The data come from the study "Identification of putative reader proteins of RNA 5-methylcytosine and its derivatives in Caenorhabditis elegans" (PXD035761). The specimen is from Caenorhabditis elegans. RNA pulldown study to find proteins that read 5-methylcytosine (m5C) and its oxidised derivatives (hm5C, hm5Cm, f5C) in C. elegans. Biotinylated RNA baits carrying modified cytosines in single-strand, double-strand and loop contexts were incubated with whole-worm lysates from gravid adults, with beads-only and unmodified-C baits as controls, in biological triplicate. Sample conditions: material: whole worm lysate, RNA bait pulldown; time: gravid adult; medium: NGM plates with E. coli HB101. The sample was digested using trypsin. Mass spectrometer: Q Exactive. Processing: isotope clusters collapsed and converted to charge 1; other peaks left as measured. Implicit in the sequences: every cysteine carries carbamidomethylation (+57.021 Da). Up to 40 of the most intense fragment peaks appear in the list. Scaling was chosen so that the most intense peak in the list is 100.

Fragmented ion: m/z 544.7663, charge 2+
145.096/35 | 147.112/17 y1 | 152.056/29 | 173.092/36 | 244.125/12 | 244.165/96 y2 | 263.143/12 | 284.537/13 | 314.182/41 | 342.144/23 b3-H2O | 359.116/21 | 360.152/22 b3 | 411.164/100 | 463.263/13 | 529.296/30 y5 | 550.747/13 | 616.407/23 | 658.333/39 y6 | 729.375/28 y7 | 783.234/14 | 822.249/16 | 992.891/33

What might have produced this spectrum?
- (-17.03)-QTFAEVDAPK [secure]

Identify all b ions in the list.
b3.